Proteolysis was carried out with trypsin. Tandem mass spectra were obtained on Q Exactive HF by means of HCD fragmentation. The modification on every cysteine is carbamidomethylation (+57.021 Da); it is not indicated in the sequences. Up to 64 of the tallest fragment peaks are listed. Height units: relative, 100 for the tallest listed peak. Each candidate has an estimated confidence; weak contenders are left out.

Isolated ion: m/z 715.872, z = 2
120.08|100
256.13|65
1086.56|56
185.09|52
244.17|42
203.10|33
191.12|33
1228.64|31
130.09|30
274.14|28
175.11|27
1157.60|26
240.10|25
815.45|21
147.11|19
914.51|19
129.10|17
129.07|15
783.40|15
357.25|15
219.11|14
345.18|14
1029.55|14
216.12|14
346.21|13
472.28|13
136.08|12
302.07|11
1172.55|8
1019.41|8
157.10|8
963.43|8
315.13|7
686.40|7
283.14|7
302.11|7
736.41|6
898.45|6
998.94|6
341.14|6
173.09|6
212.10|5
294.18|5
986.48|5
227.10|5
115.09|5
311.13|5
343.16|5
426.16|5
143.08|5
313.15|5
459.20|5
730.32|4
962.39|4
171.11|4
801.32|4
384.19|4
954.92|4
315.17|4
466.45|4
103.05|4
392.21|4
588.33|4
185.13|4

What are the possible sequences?
TTAAGDVETIDLPK (prob. 0.99)

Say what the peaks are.
147.11: y1, 244.17: y2, 357.25: y3, 472.28: y4, 686.40: y6, 815.45: y7, 914.51: y8, 1029.55: y9, 1086.56: y10, 1157.60: y11, 1228.64: y12, 203.10: b2, 274.14: b3, 345.18: b4, 129.10: y1-H2O, 130.09: y1-NH3, 185.09: b2-H2O, 256.13: b3-H2O, 384.19: b5-H2O, 175.11: a2, 115.09: AA-CO internal, 129.07: AG internal, 143.08: AA internal, 173.09: TA internal, 315.13: AAGD internal, 343.16: AGDV internal, 459.20: ETID internal

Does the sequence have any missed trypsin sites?
It has none.